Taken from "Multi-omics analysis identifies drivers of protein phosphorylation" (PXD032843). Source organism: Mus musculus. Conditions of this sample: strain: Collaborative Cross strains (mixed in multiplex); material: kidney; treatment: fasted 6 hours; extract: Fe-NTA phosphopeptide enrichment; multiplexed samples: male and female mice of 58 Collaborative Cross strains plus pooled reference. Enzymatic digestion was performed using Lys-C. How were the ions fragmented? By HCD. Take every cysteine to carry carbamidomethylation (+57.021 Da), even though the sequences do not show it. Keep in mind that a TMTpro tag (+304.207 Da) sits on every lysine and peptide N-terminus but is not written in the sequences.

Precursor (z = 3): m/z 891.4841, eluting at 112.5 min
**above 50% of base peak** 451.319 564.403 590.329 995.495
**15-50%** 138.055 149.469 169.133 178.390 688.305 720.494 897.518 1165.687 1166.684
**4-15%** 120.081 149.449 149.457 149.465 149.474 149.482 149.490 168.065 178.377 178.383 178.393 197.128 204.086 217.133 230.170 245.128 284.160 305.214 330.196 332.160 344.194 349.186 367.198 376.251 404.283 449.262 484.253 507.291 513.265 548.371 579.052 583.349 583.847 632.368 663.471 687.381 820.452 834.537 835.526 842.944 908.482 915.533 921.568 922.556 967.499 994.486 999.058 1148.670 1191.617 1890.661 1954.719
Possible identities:
* AMT(ph)PPLPVSTQPFSNGVLK	very strong
Modifications: phosphorylation on T3
Formula: C106[13C]14H197N24[15N]4O35PS
Calculated mass: 2671.4306 Da
Error: -0.0 ppm
Bond coverage: 12 of 18
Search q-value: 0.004
Protein match: A-kinase anchor protein 1, mitochondrial (Akap1, O08715)
Residues: 485-503
Protein's organism: Mus musculus
Residues the ladder does not order: P4-L6, P7-V8, S9-Q11, P12-F13
Explained peaks:
mz,ion
120.081,immonium F
169.133,internal PV-CO
197.128,internal PV
217.133,internal PF-CO
245.128,internal PF
284.160,internal PVS
305.214,intact tag
332.160,internal PFS
376.251,b1
451.319,y1
507.291,b2
513.265,internal PVSTQ
564.403,y2
583.349,y8++
590.329,b3-H3PO4
663.471,y3
687.381,b4-H3PO4
688.305,b3
720.494,y4
834.537,y5
897.518,b6-H3PO4
921.568,y6
922.556,y6 M+1
967.499,a6
995.495,b6
1148.670,y8-NH3
1165.687,y8
1166.684,y8 M+1
1191.617,b8